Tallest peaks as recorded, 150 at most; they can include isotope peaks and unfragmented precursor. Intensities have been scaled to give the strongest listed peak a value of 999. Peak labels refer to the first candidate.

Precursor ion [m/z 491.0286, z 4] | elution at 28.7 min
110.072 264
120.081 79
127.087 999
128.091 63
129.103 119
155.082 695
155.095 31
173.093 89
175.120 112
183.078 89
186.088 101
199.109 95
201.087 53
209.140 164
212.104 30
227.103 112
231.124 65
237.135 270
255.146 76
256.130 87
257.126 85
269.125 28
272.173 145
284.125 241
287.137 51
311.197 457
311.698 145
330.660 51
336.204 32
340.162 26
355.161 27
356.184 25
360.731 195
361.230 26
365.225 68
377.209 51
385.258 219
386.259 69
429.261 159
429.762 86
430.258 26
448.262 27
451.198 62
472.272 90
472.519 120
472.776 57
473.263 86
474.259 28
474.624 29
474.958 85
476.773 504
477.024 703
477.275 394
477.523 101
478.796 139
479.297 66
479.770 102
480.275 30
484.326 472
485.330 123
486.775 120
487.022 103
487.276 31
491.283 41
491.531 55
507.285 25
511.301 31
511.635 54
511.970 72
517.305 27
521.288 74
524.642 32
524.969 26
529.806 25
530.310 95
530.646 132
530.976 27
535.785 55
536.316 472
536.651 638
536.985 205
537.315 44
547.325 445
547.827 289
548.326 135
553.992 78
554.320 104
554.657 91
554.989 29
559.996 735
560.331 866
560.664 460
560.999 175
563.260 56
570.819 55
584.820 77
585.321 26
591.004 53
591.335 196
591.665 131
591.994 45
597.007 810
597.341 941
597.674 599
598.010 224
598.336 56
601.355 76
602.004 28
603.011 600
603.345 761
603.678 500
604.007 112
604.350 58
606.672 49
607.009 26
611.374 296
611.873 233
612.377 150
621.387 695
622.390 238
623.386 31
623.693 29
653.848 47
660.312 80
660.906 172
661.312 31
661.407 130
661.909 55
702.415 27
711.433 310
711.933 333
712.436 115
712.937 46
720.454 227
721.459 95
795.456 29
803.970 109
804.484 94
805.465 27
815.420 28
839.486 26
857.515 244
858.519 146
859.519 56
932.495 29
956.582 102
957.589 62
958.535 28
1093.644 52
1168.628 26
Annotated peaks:
110.072,imm. H
127.087,a2
128.091,a2 iso1
155.082,b2
173.093,EA-CO internal
175.120,y1
183.078,EA-H2O internal
186.088,GQ internal
199.109,PE-CO internal
201.087,EA internal
209.140,HV-CO internal
227.103,PE internal
237.135,HV internal
255.146,y2-NH3
256.130,a3
257.126,AGQ internal
269.125,GQT-H2O internal
272.173,y2
284.125,b3
287.137,GQT internal
311.197,y5^2
311.698,y5^2 iso1
336.204,VHV internal
355.161,b4
360.731,y6^2
361.230,y6^2 iso1
385.258,y3
386.259,y3 iso1
429.261,y7^2
429.762,y7^2 iso1
473.263,HVHV internal
474.624,y12^3
476.773,y17^4
477.024,y17^4 iso1
477.275,y17^4 iso2
477.523,y17^4 iso3
478.796,y8^2
479.297,y8^2 iso1
484.326,y4
485.330,y4 iso1
486.775,precursor-NH3^4
487.022,precursor-NH3^4 iso1
487.276,precursor-NH3^4 iso2
517.305,y13^3
536.316,y14^3
536.651,y14^3 iso1
536.985,y14^3 iso2
537.315,y14^3 iso3
547.325,y9^2
547.827,y9^2 iso1
548.326,y9^2 iso2
559.996,y15^3
560.331,y15^3 iso1
560.664,y15^3 iso2
560.999,y15^3 iso3
603.011,y16^3
603.345,y16^3 iso1
603.678,y16^3 iso2
604.007,y16^3 iso3
611.374,y10^2
611.873,y10^2 iso1
612.377,y10^2 iso2
621.387,y5
622.390,y5 iso1
660.906,y11^2
661.407,y11^2 iso1
661.909,y11^2 iso2
711.433,y12^2
711.933,y12^2 iso1
712.436,y12^2 iso2
712.937,y12^2 iso3
720.454,y6
721.459,y6 iso1
795.456,y14-NH3^2
803.970,y14^2
839.486,y15^2
857.515,y7
858.519,y7 iso1
859.519,y7 iso2
956.582,y8
957.589,y8 iso1
1093.644,y9
Peptide call: GPEAGQTVKHVHVHVLPR (99%)
PTMs: none; Precursor mass error: +5.0 ppm; Matched intensity: 75%; Cleavages seen: 17 of 17; Protein match: Bis(5'-adenosyl)-triphosphatase (FHIT, P49789); Location: 85-102; Taxon: Homo sapiens; Neutral mass: 1960.085 Da

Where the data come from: The sample was prepared from Homo sapiens. Fragmentation = HCD.